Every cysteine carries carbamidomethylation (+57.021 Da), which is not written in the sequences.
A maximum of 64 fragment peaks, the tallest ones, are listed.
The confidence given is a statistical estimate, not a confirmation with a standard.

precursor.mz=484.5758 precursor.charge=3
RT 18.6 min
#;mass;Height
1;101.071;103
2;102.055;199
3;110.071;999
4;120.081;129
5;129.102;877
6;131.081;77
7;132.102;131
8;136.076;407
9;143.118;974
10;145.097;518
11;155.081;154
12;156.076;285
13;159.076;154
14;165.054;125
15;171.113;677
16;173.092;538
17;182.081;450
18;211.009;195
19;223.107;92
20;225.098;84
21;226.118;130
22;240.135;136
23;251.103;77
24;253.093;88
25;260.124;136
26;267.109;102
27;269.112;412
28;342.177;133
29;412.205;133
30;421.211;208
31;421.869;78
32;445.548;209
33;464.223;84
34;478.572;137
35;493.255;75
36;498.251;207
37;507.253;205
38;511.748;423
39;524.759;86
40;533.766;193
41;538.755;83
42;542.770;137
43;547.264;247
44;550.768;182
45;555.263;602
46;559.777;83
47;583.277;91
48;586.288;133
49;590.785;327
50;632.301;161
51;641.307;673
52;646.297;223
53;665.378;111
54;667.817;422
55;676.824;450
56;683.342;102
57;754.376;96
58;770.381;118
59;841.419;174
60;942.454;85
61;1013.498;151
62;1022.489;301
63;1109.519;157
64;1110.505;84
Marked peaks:
ion	m/z
y1 +Y	182.081
y2 +S	269.112
y5 +DKA	583.277
y9	1022.489
y9 2+	511.748
y10 +S	1109.519
y10 2+	555.263
y11 2+ +A	590.785
y12 2+ +T	641.307
y13 2+ +A	676.824
b2 +VA	171.113
y2-H2O	251.103
y12-H2O 2+	632.301
y13-H2O 2+	667.817
a2	143.118
precursor-H2O 3+	478.572
int(AS-CO)	131.081
int(AT-CO)	145.097
int(AT-H2O)	155.081
int(AS)	159.076
int(AT)	173.092
int(TAS)	260.124
int(PARDDK)	683.342
imm Y	136.076
Proposed peptides:
* VATASPARDDKASY (confidence 0.99)
Elemental formula: C61H98N18O23 | Bond coverage: 8 of 13 | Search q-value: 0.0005 | Precursor neutral mass: 1450.706 Da | Order taken from the database: P6-D9, D10-A12

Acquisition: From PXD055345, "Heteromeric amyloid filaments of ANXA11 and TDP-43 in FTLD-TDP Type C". Sample organism: Homo sapiens. Sarkosyl-insoluble filaments were extracted from cortex of individuals with FTLD-TDP Type C and analysed by chymotryptic peptide mass spectrometry. The aim was to identify the proteins that make up the filaments, including ANXA11 together with TDP-43. Runs are STAGE-tip peptide fractions from two individuals. Protein cleavage by chymotrypsin. Setup: Q Exactive Plus, HCD.